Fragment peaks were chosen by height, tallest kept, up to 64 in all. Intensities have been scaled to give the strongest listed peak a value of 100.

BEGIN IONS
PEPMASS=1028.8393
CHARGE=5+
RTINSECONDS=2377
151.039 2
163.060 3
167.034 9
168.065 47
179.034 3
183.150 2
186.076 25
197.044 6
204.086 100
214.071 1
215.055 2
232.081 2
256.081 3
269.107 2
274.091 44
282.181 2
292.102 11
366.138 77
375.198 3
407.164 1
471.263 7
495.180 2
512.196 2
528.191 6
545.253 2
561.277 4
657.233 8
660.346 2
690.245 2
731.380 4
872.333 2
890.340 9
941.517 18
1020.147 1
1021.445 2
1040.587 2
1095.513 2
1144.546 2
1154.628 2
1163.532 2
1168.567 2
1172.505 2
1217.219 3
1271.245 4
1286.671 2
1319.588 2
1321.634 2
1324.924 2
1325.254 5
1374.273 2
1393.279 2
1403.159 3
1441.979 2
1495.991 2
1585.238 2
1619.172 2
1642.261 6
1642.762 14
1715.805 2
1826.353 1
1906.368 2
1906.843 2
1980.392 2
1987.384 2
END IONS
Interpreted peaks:
  375.198 y_4
  561.277 y_5 +W
  660.346 y_6 +V
  731.380 y_7 +A
  941.517 y_9 +PI
  471.263 y_9++
  1040.587 y_10 +V
  1154.628 y_11 +N
  269.107 b_2 +MH
  890.340 b_7
  872.333 b_7-H2O
  168.065 ox HexNAc-2H2O
  186.076 ox HexNAc-H2O
  204.086 ox HexNAc
  274.091 ox NeuAc-H2O
  292.102 ox NeuAc
  366.138 ox HexHexNAc
  512.196 ox HexHexNAcFuc
  528.191 ox Hex2HexNAc
  657.233 ox HexHexNAcNeuAc
  1324.924 Y5+++
  1642.261 Y1++
  282.181 internal-PIA
  1325.254 Y5+++ M+1
  1642.762 Y1++ M+1
Likeliest peptide: MHYDQSQPPYYN[+2059.7349]VTAMNVPIAVWNGGK - probable, 90%
Modifications: an N-glycan of composition HexNAc4Hex5Fuc1NeuAc1 on N12
Chemical formula: C218H331N41O97S2
Error: -1.3 ppm
Bond coverage: 9 of 26
Neutral mass: 5139.160 Da

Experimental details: Protease: trypsin. Fragmentation method: HCD.